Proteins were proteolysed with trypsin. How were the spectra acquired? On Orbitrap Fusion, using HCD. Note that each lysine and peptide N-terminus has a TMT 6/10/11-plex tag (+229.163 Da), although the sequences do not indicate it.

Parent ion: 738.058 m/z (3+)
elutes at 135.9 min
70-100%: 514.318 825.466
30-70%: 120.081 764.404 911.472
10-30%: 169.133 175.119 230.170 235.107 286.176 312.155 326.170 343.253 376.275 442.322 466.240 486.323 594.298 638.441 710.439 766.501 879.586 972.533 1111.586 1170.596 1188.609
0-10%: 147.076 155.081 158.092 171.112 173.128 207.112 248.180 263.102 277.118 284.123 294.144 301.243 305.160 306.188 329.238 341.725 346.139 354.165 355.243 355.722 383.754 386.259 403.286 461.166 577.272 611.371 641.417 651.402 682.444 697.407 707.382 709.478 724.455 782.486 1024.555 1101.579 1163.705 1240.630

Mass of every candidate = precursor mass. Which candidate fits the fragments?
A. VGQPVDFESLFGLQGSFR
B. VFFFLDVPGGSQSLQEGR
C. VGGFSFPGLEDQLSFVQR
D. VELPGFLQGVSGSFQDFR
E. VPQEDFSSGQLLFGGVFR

The answer is A, VGQPVDFESLFGLQGSFR. Matching b and y ions: 18 for A, 2 for B, 3 for C, 2 for D and 2 for E.

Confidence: firm
Assignments:
* 120.08 = immonium F
* 158.09 = y1-NH3
* 171.11 = GL internal
* 175.12 = y1
* 207.11 = SF-CO internal
* 230.17 = tag ion
* 235.11 = SF internal
* 263.10 = DF internal
* 277.12 = FE internal
* 301.24 = a1
* 305.16 = y2-NH3
* 312.16 = PVD internal
* 329.24 = b1
* 386.26 = b2
* 466.24 = y4
* 486.32 = a3
* 514.32 = b3
* 577.27 = y5-NH3
* 594.30 = y5
* 611.37 = b4
* 682.44 = a5
* 707.38 = y6
* 710.44 = b5
* 764.40 = y7
* 825.47 = b6
* 911.47 = y8
* 972.53 = b7
* 1024.56 = y9
* 1101.58 = b8
* 1111.59 = y10
* 1170.60 = b9-H2O
* 1188.61 = b9
* 1240.63 = y11